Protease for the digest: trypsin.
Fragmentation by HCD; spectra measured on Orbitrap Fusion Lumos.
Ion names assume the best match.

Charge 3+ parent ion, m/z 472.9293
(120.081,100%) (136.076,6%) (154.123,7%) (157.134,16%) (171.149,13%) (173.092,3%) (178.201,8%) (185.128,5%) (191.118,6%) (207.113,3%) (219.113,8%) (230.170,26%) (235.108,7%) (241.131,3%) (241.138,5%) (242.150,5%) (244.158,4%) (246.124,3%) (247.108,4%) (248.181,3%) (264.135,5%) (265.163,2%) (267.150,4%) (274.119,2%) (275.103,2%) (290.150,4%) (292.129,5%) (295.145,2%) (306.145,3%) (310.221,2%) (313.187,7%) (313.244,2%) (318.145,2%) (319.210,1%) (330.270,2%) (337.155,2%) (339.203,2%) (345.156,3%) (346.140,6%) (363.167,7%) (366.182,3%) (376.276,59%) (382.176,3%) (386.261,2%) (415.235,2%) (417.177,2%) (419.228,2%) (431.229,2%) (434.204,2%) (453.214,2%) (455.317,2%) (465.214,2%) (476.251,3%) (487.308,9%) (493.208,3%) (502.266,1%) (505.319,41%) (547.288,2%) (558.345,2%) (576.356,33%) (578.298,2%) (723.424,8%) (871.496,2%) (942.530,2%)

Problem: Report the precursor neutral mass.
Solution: Using (m/z − 1.00728) × 3, the mass is 1415.766 Da.

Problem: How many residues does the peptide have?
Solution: The peptide is 10 residues long.

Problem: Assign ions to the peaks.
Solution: y1 +K(+229.16) = 376.276; y2 +E = 505.319; y3 +A = 576.356; y4 +F = 723.424; b2 +AL = 185.128; b3 +Q = 313.187; b4 +Y = 476.251; b5 +A = 547.288; y2-H2O = 487.308; y2-H2O++ = 244.158; y3-H2O = 558.345; a2 = 157.134; int(AF-CO) = 191.118; int(YA-CO) = 207.113; int(AF) = 219.113; int(YA) = 235.108; int(LQ) = 242.150; int(QY-CO) = 264.135; int(FF-CO) = 267.150; int(QY) = 292.129; int(FF) = 295.145; int(QYA) = 363.167; int(AFF) = 366.182; int(YAF) = 382.176; imm(F) = 120.081; imm(Y) = 136.076; whole tag = 230.170

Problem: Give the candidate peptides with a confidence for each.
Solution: ALQYAFFAEK(+229.16) [high]

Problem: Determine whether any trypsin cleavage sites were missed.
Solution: None were missed.

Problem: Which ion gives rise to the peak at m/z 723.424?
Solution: For m/z 723.424, the assignment is y4: the last 4 residues (FAEK), charge 1+.

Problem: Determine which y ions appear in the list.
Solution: y1, y2, y3 and y4.

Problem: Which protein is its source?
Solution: Peroxisomal bifunctional enzyme (Ehhadh, Q9DBM2), residues 265 to 274.